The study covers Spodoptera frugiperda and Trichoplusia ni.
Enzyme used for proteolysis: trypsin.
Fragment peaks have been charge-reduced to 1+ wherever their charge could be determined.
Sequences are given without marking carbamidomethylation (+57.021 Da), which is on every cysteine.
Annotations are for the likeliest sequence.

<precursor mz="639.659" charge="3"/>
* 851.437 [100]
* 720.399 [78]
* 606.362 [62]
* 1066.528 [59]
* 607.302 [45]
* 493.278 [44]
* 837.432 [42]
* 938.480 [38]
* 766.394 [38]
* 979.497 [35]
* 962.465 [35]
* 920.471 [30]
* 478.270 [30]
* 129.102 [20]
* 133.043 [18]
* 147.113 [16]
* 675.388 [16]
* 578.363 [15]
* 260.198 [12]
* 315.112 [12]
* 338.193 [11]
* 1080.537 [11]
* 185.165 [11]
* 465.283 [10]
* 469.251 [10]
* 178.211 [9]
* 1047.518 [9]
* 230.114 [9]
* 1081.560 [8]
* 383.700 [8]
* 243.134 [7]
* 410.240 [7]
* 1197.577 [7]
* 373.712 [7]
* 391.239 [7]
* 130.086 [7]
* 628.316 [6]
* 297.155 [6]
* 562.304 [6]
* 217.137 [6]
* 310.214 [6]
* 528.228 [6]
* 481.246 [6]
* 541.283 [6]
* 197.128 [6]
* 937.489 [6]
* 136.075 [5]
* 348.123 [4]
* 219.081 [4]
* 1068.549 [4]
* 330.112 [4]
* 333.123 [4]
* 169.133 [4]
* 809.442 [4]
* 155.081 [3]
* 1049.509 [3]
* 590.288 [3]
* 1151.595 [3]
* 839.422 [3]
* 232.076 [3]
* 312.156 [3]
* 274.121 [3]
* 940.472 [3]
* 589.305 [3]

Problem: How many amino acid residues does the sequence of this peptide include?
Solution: 17 amino acid residues.

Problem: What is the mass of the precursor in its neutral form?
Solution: Taking the proton mass 1.00728 off the m/z and then multiplying by 3 gives 1915.955 Da.

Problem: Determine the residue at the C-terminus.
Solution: Lysine, symbol K.

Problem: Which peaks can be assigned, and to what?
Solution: {"y1 +K": 147.113, "y2 +I": 260.198, "y3 +M": 391.239, "y4 +S": 478.270, "y6 +LE": 720.399, "y7 +M": 851.437, "y8 +Q": 979.497, "y9 +T": 1080.537, "y10 +A": 1151.595, "b3 +[-17.0265]-QGK": 297.155, "b5 +PV": 493.278, "b6 +I": 606.362, "b7 +C": 766.394, "b7(2+)": 383.700, "b8 +A": 837.432, "b9 +T": 938.480, "b10 +Q": 1066.528, "b11 +M": 1197.577, "y1-18": 129.102, "y1-17": 130.086, "y5-18": 589.305, "y5-17": 590.288, "y8-17": 962.465, "y8-18(2+)": 481.246, "b9-18": 920.471, "b10-17": 1049.509, "a5": 465.283, "a6": 578.363, "int(PV-28)": 169.133, "int(PV)": 197.128, "int(SM)": 219.081, "int(TQ)": 230.114, "int(CA)": 232.076, "int(LE)": 243.134, "int(IC)": 274.121, "int(PVI)": 310.214, "int(CAT-18)": 315.112, "int(ESM-18)": 330.112, "int(CAT)": 333.123, "int(ESM)": 348.123, "int(PVICA)": 541.283, "imm C(cam)": 133.043}

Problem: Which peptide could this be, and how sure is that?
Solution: [-17.0265]-QGKPVICATQMLESMIK (high)

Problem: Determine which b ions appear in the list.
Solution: b3, b5, b6, b7, b8, b9, b10 and b11.

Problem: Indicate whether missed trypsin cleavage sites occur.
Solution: It has none.

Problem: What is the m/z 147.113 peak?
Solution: The peak at m/z 147.113 is y1: the last residue (K), charge 1+.